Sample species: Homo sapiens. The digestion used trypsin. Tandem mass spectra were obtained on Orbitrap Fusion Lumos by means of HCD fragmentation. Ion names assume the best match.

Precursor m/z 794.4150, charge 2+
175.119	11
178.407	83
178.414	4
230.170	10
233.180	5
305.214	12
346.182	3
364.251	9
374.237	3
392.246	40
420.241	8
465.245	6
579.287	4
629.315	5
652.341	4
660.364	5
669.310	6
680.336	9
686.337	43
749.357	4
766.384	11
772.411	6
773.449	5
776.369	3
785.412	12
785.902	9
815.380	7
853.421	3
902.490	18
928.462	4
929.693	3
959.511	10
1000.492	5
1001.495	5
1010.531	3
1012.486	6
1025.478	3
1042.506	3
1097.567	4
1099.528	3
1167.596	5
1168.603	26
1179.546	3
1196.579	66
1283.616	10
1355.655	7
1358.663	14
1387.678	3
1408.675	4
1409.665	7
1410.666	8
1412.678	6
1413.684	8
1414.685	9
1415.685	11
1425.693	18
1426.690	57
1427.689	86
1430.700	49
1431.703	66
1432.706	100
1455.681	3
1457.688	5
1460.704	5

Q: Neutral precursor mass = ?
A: By the relation M = (m/z − 1.00728) × 2, M is 1586.815 Da.

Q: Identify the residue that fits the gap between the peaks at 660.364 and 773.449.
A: The two peaks differ by 113.085; this matches leucine or isoleucine (L/I), residue mass 113.084.

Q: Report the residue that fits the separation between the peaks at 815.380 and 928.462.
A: The difference is 113.082, which corresponds to leucine or isoleucine (L/I), residue mass 113.084.

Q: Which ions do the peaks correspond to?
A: 175.119 = y1 +R | 346.182 = y4 +GGG | 629.315 = y6 +PW | 686.337 = y7 +G | 815.380 = y8 +E | 928.462 = y9 +L | 1042.506 = y10 +N | 1099.528 = y11 +G | 1196.579 = y12 +P | 392.246 = b1 +(+304.21)-S | 660.364 = b4 +PGN | 773.449 = b5 +L | 902.490 = b6 +E | 959.511 = b7 +G | 669.310 = y7-NH3 | 1025.478 = y10-NH3 | 1179.546 = y12-NH3 | 364.251 = a1 | 785.412 = precursor-H2O++ | 785.902 = precursor-NH3++ | 305.214 = tag ion

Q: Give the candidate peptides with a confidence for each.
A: (+304.21)-SPGNLEGPWGGGR
Certainty: firm, 99%

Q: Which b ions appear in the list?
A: b1, b4, b5, b6 and b7.

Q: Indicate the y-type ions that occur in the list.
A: y1, y4, y6, y7, y8, y9, y10, y11 and y12.

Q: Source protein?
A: Putative GTP-binding protein 6 (GTPBP6, O43824), residues 43 to 55.

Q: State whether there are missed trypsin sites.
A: No site was missed.